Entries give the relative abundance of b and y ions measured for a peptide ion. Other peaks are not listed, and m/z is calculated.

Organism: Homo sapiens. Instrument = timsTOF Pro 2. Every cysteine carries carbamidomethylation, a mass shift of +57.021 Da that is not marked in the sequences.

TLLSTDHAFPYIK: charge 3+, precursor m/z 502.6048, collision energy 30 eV
260.197 100 = y2, 423.260 45 = y3, 438.242 20 = y7^2, 493.751 80 = b9^2, 520.313 51 = y4,
546.280 49 = y9^2, 589.796 45 = y10^2, 738.419 45 = y6, 875.477 78 = y7

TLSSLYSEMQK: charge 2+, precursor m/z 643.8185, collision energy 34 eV
275.171 34 = y2, 302.171 57 = b3, 389.203 30 = b4, 406.212 28 = y3, 535.254 57 = y4,
622.286 78 = y5, 785.350 63 = y6, 898.434 100 = y7, 985.466 35 = y8, 1072.498 92 = y9

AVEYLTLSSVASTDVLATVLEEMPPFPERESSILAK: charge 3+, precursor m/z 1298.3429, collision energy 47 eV
463.219 78 = b4, 531.350 63 = y5, 576.303 32 = b5, 677.350 26 = b6, 790.435 55 = b7,
877.467 12 = b8, 1087.064 67 = y19^2, 1122.583 48 = y20^2, 1134.604 34 = b11, 1221.636 13 = b12,
1228.659 12 = y22^2, 1286.172 52 = y23^2, 1336.696 15 = y24^2, 1380.212 15 = y25^2, 1415.731 100 = y26^2,
1465.265 12 = y27^2, 1508.781 13 = y28^2, 1552.297 46 = y29^2, 1608.839 41 = y30^2, 1659.363 12 = y31^2

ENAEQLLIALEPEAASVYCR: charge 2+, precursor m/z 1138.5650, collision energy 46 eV
498.213 73 = y3, 597.281 60 = y4, 685.315 48 = b6, 911.483 76 = b8, 982.520 100 = b9,
1052.483 56 = y9, 1224.647 40 = b11, 1294.610 37 = y11, 1365.647 76 = y12, 1478.731 61 = y13

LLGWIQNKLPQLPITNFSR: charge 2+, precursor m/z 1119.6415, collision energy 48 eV
262.151 100 = y2, 624.310 50 = y5, 711.419 62 = b6, 834.447 50 = y7, 953.557 23 = b8,
1066.641 21 = b9, 1172.642 25 = y10, 1285.726 23 = y11, 1413.821 90 = y12

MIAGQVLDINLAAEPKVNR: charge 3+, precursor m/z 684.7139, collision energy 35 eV
245.132 56 = b2, 289.162 7 = y2, 307.193 34 = y5^2, 316.169 31 = b3, 388.230 21 = y3,
407.233 70 = y7^2, 442.751 53 = y8^2, 499.293 15 = y9^2, 501.249 32 = b5, 556.315 15 = y10^2,
600.317 34 = b6, 612.857 26 = y11^2, 613.378 95 = y5, 670.370 29 = y12^2, 713.401 7 = b7,
726.912 15 = y13^2, 742.421 39 = y6, 776.446 16 = y14^2, 813.458 71 = y7, 840.476 100 = y15^2,
868.986 33 = y16^2, 884.495 39 = y8, 904.505 36 = y17^2, 939.511 8 = b18^2, 941.512 14 = b9,
961.047 7 = y18^2, 997.579 18 = y9, 1111.622 53 = y10, 1224.706 7 = y11, 1339.733 27 = y12,
1452.817 17 = y13, 1551.885 15 = y14

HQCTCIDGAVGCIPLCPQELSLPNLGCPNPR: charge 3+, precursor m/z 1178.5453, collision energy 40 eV
272.172 64 = y2, 483.267 55 = y4, 512.753 100 = y9^2, 569.295 97 = y10^2, 571.740 30 = b10^2,
643.298 70 = y5, 680.266 33 = b12^2, 700.320 18 = y6, 736.808 14 = b13^2, 800.318 59 = b6,
846.430 18 = y15^2, 921.891 73 = b16^2, 926.446 53 = y16^2, 927.447 71 = y8, 972.366 34 = b8,
1024.499 58 = y9, 1031.514 37 = y18^2, 1088.056 56 = y19^2, 1098.968 73 = b19^2, 1137.583 29 = y10,
1142.472 16 = b10, 1155.510 33 = b20^2, 1196.582 40 = y21^2, 1224.615 29 = y11, 1246.116 51 = y22^2,
1255.568 36 = b22^2, 1367.659 15 = y25^2, 1472.608 44 = b13, 1691.853 15 = y15

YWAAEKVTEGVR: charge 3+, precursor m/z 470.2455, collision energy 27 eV
331.209 21 = y3, 350.150 23 = b2, 394.735 7 = y7^2, 421.187 12 = b3, 459.256 28 = y8^2,
460.251 24 = y4, 494.775 25 = y9^2, 530.293 35 = y10^2, 561.299 100 = y5, 623.333 7 = y11^2,
660.367 26 = y6, 788.462 30 = y7, 917.505 7 = y8, 988.542 14 = y9, 1059.579 11 = y10

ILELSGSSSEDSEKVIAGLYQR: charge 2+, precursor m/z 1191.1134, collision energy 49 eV
556.334 49 = b5, 636.346 24 = y5, 919.536 49 = y8, 1263.706 100 = y11, 1561.759 22 = b15